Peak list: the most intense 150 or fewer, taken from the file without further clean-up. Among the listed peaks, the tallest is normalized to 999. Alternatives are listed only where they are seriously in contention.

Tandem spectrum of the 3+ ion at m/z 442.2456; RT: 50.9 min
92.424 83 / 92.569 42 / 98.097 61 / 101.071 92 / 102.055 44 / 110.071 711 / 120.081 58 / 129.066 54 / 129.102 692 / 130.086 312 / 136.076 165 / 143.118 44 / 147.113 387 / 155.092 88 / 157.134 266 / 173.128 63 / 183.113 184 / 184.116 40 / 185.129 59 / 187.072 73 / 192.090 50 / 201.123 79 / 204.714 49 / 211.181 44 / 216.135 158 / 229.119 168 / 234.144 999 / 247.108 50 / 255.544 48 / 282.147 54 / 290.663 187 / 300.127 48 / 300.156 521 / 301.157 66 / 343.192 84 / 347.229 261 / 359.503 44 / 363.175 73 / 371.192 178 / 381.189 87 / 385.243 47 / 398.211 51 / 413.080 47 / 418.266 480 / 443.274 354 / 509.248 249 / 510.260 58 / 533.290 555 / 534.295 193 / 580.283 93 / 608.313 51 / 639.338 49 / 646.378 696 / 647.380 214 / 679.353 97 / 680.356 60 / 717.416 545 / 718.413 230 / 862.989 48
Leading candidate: HKDQVALDALSK (99%)
Mods: none | Calculated mass: 1323.7147 Da | Matched intensity: 79% | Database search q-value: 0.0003 | Observed mass: 1323.715 Da | Residues whose order the peaks leave open: H1-D3
Matched peaks: y1 147.113, y2 234.144, y3 347.229, y4 418.266, y5 533.290, y6 646.378, y7 717.416, b3 381.189, b4 509.248, b5 608.313, b6 679.353, y1-H2O 129.102, y1-NH3 130.086, y2-H2O 216.135, y4-NH3(2+) 201.123, b3-H2O 363.175, internal AL-CO 157.134, internal AL 185.129, internal DA 187.072, internal LD 229.119, internal ALD 300.156, internal ALDA 371.192, immonium Q 101.071, immonium H 110.071, internal ALD isotope 301.157, y5 isotope 534.295, y6 isotope 647.380, b6 isotope 680.356, y7 isotope 718.413

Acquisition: Recorded for this sample: organism: Helicobacter pylori. Digestion of the proteins employed trypsin.